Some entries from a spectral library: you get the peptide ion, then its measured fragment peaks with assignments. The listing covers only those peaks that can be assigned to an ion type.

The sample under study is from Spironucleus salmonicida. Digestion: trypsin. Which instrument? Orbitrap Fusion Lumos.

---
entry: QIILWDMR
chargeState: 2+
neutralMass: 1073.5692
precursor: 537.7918
masses: [214.154, 224.138, 289.131, 306.158, 337.222, 338.206, 421.185, 528.782, 607.263, 720.346, 751.409, 833.430]
heights: [0.231, 0.233, 0.068, 0.893, 0.091, 0.072, 0.218, 0.184, 0.573, 0.838, 0.070, 1.000]
ion: ["a2", "b2-H2O", "y2-NH3", "y2", "b3-H2O", "b3-NH3", "y3", "prec-H2O++", "y4", "y5", "b6-H2O", "y6"]
Match confidence: confident, 99%

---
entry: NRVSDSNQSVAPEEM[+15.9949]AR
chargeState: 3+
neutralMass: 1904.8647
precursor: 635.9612
masses: [374.667, 410.187, 485.720, 494.724, 522.235, 572.278, 651.276, 659.307, 684.328, 748.328, 755.365, 773.351, 819.365, 854.431, 918.430, 970.434, 988.443, 1005.466]
heights: [0.256, 0.084, 0.369, 0.229, 0.081, 0.321, 0.109, 0.097, 0.558, 1.000, 0.465, 0.345, 0.666, 0.083, 0.130, 0.480, 0.126, 0.093]
ion: ["y6++", "y7++", "b9-H2O++", "b9++", "y4", "b5", "y5", "b6", "y6-CH4SO", "y6", "y7-CH4SO", "b7", "y7", "y8-CH4SO", "y8", "b9-H2O", "b9", "y9"]
Match confidence: confident, 99%

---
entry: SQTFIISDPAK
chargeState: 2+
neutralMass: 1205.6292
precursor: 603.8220
masses: [120.080, 129.102, 147.112, 199.070, 216.096, 218.148, 221.127, 249.122, 299.133, 300.118, 315.201, 317.142, 517.258, 630.341, 743.426, 890.493, 991.539, 1102.579]
heights: [0.065, 0.100, 0.055, 0.059, 0.417, 0.070, 0.094, 0.065, 0.225, 0.115, 1.000, 0.110, 0.271, 0.800, 0.767, 0.482, 0.892, 0.092]
ion: ["imm. F", "y1-H2O", "y1", "b2-NH3", "b2", "y2", "int TF-CO", "int TF", "b3-H2O", "b3-NH3", "y3", "b3", "y5", "y6", "y7", "y8", "y9", "y10-NH3"]
Match confidence: confident, 99%

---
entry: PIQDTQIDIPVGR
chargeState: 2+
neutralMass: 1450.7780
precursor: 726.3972
masses: [175.118, 183.149, 211.143, 232.140, 242.149, 244.092, 327.128, 339.201, 345.138, 411.233, 428.260, 454.229, 473.196, 541.343, 555.275, 612.319, 656.371, 717.885, 769.453, 897.513, 911.445, 998.560, 1024.528, 1113.586, 1223.632, 1224.624, 1241.644]
heights: [0.041, 0.714, 0.288, 0.083, 0.036, 0.081, 0.114, 0.238, 0.032, 0.043, 1.000, 0.266, 0.039, 0.871, 0.100, 0.146, 0.440, 0.093, 0.353, 0.304, 0.168, 0.378, 0.049, 0.559, 0.049, 0.190, 0.607]
ion: ["y1", "a2", "b2", "y2", "int IQ", "int QD", "int QDT-H2O", "b3", "int QDT", "y4-NH3", "y4", "b4", "int QDTQ", "y5", "b5", "y11-H2O++", "y6", "prec-NH3++", "y7", "y8", "b8", "y9", "b9", "y10", "y11-H2O", "y11-NH3", "y11"]
Match confidence: confident, 99%

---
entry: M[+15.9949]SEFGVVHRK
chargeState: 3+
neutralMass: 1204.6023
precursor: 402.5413
masses: [120.081, 129.102, 130.086, 147.112, 171.075, 207.079, 270.174, 303.212, 348.218, 421.753, 440.272, 529.790, 539.340, 638.408, 695.429]
heights: [0.407, 0.263, 0.070, 0.092, 0.075, 0.059, 0.125, 0.085, 0.635, 0.805, 0.855, 0.122, 1.000, 0.119, 0.662]
ion: ["imm. F", "y1-H2O", "y1-NH3", "y1", "b2-CH4SO", "a2", "y4++", "y2", "y6++", "y7++", "y3", "y9++", "y4", "y5", "y6"]
Match confidence: confident, 99%

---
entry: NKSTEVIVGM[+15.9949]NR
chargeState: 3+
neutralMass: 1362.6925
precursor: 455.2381
masses: [175.119, 185.165, 213.159, 226.118, 243.145, 272.135, 289.161, 296.647, 318.129, 330.175, 372.198, 417.197, 429.220, 436.197, 493.218, 528.289, 542.256, 560.267, 592.286, 631.338, 641.324, 641.372, 659.335, 705.370, 744.423, 772.420]
heights: [0.086, 0.101, 0.035, 0.041, 0.105, 0.031, 0.027, 0.111, 0.030, 0.030, 0.049, 0.046, 0.604, 0.089, 1.000, 0.776, 0.089, 0.401, 0.845, 0.039, 0.087, 0.204, 0.603, 0.179, 0.043, 0.295]
ion: ["y1", "int VI-CO", "int VI", "b2-NH3", "b2", "y2-NH3", "y2", "y5++", "int STE", "b3", "y3-CH4SO", "int STEV", "y4-CH4SO", "y3", "y4", "y5-CH4SO", "b5-H2O", "b5", "y5", "a6", "b6-H2O", "y6-CH4SO", "b6", "y6", "a7", "b7"]
Match confidence: confident, 99%